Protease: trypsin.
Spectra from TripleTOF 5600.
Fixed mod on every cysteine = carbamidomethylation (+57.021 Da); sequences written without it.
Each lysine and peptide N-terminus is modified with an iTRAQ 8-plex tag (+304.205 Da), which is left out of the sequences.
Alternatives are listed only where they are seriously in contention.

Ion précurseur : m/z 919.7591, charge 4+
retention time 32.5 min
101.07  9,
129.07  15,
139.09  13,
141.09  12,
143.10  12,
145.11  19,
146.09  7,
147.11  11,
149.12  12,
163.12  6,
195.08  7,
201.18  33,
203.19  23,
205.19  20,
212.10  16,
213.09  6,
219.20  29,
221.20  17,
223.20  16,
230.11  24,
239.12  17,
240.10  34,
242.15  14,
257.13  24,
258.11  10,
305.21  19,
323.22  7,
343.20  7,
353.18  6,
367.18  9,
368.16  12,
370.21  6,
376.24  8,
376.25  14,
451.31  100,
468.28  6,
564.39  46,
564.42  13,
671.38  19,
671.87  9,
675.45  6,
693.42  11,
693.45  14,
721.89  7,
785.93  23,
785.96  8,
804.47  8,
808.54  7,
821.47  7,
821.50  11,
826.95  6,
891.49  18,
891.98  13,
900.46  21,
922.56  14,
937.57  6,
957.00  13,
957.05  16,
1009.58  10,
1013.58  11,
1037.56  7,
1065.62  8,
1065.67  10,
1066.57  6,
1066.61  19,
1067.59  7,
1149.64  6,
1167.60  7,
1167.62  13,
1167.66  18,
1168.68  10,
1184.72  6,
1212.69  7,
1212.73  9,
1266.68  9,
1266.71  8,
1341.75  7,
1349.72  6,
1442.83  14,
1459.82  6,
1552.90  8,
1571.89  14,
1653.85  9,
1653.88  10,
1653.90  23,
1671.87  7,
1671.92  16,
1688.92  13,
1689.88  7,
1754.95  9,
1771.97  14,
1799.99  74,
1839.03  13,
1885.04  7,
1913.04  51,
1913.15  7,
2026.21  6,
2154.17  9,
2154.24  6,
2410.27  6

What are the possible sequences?
AKEQFETQTQLLQQQVTGSTQEIK
Chance of being right: 99%
Other candidates: none close

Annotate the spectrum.
101.07 (Q immonium) | 212.10 (internal TQ-H2O) | 230.11 (internal TQ) | 257.13 (internal QQ) | 305.21 (intact tag) | 370.21 (internal LQQ) | 376.25 (b1+) | 451.31 (y1+) | 564.39 (y2+) | 671.38 (b6++) | 693.45 (y3+) | 785.93 (b8++) | 804.47 (y4-NH3+) | 808.54 (b2+) | 821.50 (y4+) | 891.49 (b10-H2O++) | 891.98 (b10-NH3++) | 922.56 (y5+) | 937.57 (b3+) | 957.05 (b11++) | 1009.58 (y6+) | 1013.58 (b12++) | 1065.67 (b4+) | 1066.61 (y7+) | 1149.64 (y8-H2O+) | 1167.66 (y8+) | 1184.72 (a5+) | 1212.73 (b5+) | 1266.71 (y9+) | 1341.75 (b6+) | 1442.83 (b7+) | 1653.90 (b9-H2O+) | 1671.92 (b9+) | 1771.97 (a10+) | 1799.99 (b10+) | 1913.04 (b11+) | 2154.17 (b13+) | 2410.27 (b15+)